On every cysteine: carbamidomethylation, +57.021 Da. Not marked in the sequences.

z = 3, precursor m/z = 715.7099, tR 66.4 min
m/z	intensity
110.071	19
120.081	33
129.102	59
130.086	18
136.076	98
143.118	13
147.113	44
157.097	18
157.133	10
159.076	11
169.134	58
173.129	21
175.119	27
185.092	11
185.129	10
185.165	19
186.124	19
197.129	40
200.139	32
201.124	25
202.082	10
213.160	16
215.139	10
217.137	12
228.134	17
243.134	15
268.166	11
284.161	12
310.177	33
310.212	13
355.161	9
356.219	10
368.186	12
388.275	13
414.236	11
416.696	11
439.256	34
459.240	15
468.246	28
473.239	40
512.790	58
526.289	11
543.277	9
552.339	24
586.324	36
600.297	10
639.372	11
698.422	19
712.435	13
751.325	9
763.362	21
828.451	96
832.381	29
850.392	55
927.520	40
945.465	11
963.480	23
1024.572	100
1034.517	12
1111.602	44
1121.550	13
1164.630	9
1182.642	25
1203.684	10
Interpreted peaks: a2 129.102, y1-NH3 130.086, immonium Y 136.076, y1 147.113, b2 157.097, LA-CO internal 157.133, AS internal 159.076, PV-CO internal 169.134, SL-CO internal 173.129, SP internal 185.092, LA internal 185.129, VL-CO internal 185.165, GK internal 186.124, PV internal 197.129, SL internal 201.124, VL internal 213.160, LE-CO internal 215.139, LE internal 243.134, b3-NH3 268.166, SPV internal 284.161, y2 310.177, PVL internal 310.212, LEL internal 356.219, b4 414.236, b8-H2O(2+) 416.696, PVLE internal 439.256, y3 473.239, y8(2+) 512.790, b5 543.277, PVLEL internal 552.339, y4 586.324, b6 600.297, b7 763.362, y6 828.451, b8-H2O 832.381, b8 850.392, y7 927.520, b9-H2O 945.465, b9 963.480, y8 1024.572, b10 1034.517, y9 1111.602, b11 1121.550, y10-H2O 1164.630, y10 1182.642
Putative IDs:
  VGKEEGYSLASPVLELYYK [very high]
Mods: none | Formula: C100H153N21O31 | Precursor error: +1.7 ppm | Bond coverage: 15 of 18 | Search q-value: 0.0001 | Protein match: Phosphoribosylaminoimidazole-succinocarboxamide synthase (purC, A0A857DIU4) | Protein's organism: Dehalobacter restrictus | Precursor neutral mass: 2144.108 Da | Order not fixed by the main ion series: V1-G2, K3-E4, L14-E15

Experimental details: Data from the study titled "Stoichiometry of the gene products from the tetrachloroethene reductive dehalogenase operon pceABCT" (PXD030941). Material from Dehalobacter restrictus was analysed. Digested with trypsin. For these measurements the instrument was Orbitrap Exploris 480 and fragmentation was done by HCD.